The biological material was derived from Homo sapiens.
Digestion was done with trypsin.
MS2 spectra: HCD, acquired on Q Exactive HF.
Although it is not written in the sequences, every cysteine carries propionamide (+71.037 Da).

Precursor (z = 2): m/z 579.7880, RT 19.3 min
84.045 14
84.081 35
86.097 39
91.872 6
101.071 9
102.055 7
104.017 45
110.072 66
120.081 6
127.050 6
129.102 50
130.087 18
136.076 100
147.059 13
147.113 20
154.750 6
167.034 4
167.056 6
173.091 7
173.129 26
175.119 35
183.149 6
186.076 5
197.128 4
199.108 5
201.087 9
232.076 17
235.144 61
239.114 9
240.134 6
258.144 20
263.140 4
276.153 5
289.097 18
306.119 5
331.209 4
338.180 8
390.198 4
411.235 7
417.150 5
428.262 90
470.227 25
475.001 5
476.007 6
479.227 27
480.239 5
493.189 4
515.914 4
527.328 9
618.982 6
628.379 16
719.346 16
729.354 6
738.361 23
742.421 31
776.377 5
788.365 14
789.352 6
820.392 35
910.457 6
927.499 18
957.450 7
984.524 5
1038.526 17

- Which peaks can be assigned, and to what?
  175.119	y1 +R
331.209	y3 +GV
428.262	y4 +P
527.328	y5 +V
628.379	y6 +T
742.421	y7 +N
927.499	y9 +GQ
984.524	y10 +G
232.076	b2 +CG
289.097	b3 +G
417.150	b4 +Q
411.235	y4-NH3
147.059	a1
84.045	imm(Q-NH3)
101.071	imm(Q)

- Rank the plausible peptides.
  - CGGQNTVPGVR - almost certain, 99%

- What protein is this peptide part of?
  Hyaluronan and proteoglycan link protein 1 (HAPLN1, P10915), residues 226 to 236.

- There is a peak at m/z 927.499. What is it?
  m/z 927.499: y9, the last 9 residues (GQNTVPGVR), charge 1+.

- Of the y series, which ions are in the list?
  y1, y3, y4, y5, y6, y7, y9 and y10.